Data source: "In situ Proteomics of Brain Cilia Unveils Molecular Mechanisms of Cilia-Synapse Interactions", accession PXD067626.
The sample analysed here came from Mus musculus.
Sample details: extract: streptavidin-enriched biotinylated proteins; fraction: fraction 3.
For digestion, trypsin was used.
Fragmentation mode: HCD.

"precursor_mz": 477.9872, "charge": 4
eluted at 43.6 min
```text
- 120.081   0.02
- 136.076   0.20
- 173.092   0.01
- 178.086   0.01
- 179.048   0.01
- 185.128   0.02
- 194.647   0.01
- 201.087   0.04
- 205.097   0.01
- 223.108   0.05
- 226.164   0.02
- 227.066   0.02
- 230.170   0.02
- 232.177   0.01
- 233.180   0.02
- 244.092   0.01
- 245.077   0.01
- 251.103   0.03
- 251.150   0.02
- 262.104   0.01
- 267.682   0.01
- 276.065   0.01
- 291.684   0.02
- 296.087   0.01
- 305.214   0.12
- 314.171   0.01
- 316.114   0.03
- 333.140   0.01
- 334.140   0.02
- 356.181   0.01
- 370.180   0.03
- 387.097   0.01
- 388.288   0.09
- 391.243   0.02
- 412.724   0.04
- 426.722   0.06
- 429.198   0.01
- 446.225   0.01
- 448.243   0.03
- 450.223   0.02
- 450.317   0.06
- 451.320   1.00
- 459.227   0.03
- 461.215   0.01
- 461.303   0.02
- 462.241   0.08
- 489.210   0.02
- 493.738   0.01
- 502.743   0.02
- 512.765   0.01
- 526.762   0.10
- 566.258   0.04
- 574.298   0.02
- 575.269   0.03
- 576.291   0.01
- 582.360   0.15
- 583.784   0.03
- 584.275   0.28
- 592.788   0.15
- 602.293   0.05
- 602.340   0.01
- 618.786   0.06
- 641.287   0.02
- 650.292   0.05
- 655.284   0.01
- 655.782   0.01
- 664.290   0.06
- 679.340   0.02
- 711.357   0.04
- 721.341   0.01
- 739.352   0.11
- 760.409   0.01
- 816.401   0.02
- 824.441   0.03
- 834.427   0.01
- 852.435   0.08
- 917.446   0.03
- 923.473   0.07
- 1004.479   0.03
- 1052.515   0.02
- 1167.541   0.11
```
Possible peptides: {"YSTHLHLAEDC[Carbamidomethyl]MK[TMTpro]": 0.99}
Elemental formula: C76[13C]7H130N20[15N]2O25S2 | Error: +0.1 ppm | Bonds covered: 10 of 12 | Species: Mus musculus | Precursor neutral mass: 1907.920 Da | Residues whose order the peaks leave open: Y1-S2, T3-H4
Marked peaks:
451.320 y1
226.164 y1(2+)
582.360 y2
291.684 y2(2+)
493.738 y5(2+)
251.103 b2
489.210 b4
602.293 b5
739.352 b6
370.180 b6(2+)
852.435 b7
426.722 b7(2+)
923.473 b8
462.241 b8(2+)
1052.515 b9
526.762 b9(2+)
1167.541 b10
584.275 b10(2+)
664.290 b11(2+)
334.140 b3-H2O
721.341 b6-H2O
834.427 b7-H2O
575.269 b10-H2O(2+)
655.284 b11-H2O(2+)
223.108 a2
461.215 a4
574.298 a5
711.357 a6
824.441 a7
173.092 int(AE-CO)
185.128 int(LA)
201.087 int(AE)
227.066 int(ED-H2O)
245.077 int(ED)
251.150 int(HL)
276.065 int(DC[Carbamidomethyl])
314.171 int(LAE)
316.114 int(AED)
429.198 int(LAED)
136.076 immonium Y
305.214 intact tag
655.782 b11-H2O(2+) isotope